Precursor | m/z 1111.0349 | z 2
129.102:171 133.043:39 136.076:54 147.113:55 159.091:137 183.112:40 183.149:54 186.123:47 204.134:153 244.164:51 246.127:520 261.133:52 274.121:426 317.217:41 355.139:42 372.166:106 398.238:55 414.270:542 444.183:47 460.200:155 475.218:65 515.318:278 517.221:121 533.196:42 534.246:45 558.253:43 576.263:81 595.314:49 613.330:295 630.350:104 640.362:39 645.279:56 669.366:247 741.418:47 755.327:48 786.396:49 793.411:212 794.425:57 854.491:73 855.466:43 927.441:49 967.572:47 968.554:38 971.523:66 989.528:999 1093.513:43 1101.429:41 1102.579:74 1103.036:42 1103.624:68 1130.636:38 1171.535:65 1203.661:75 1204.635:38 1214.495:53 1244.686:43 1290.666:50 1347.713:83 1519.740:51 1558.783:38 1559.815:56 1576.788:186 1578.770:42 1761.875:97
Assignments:
mz,ion
989.53,y9
414.27,y4
246.13,a2
274.12,b2
515.32,y5
793.41,y7
1576.79,y15
129.10,y1-H2O
460.20,b3
204.13,y2
159.09,immonium W
517.22,b4
372.17,internal-WGQ
630.35,y6
1761.88,y17
1347.71,y13
576.26,internal-PVYDT
1203.66,y11
971.52,y9-H2O
475.22,internal-PVYD
645.28,b5
147.11,y1
136.08,immonium Y
186.12,y2-H2O
317.22,y3
133.04,a1
1558.78,y15-H2O
Best match: C(cam)IWGQGD(cam)GSTIPVYDTPIGK
Reliability: more likely than not
Observed mass: 2220.055 Da

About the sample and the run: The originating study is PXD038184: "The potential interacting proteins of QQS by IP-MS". Sampled organism(s): Arabidopsis thaliana. Protease for the digest: trypsin. Spectra from LTQ, fragmentation method HCD.